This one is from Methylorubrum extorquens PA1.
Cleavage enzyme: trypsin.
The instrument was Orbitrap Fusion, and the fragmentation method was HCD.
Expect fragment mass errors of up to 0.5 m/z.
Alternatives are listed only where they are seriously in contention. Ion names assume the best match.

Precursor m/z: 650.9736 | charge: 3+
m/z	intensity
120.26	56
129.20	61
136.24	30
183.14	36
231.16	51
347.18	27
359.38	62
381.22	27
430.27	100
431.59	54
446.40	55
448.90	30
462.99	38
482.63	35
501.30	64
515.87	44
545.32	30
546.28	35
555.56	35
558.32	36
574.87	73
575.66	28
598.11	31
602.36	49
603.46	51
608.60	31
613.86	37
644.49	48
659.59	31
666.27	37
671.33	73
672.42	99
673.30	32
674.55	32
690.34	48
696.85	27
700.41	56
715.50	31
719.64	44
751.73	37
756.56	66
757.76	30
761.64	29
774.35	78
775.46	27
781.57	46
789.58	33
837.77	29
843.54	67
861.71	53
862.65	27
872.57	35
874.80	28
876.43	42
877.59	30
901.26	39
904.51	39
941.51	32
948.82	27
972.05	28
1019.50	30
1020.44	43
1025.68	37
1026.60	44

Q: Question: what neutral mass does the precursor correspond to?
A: The calculation (m/z − 1.00728) × 3 returns 1949.899 Da.

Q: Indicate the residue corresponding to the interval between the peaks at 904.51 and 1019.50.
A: They sit 114.99 apart, and that matches aspartate (D) (residue mass 115.03).

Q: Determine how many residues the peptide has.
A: Residues: 19.

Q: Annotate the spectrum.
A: 359.38: y3 +LAR | 430.27: y4 +A | 501.30: y5 +A | 602.36: y6 +T | 659.59: y7 +G | 774.35: y8 +D | 431.59: y9^2 +S | 690.34: b6 | 904.51: b8 +VD | 1019.50: b9 +D | 761.64: b15^2 | 120.26: imm F | 775.46: y8+i

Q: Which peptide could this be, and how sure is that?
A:
1. QLGFEDVDDASDGTAALAR - 99%

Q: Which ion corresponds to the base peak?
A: The signal at m/z 430.27 is annotated y4: the last 4 residues (ALAR), charge 1+.

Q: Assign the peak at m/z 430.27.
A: The m/z 430.27 peak is y4, meaning the last 4 residues (ALAR), charge 1+.

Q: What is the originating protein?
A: Response regulator (BK022_06525, A0A1S1P7M1), residues 28 to 46.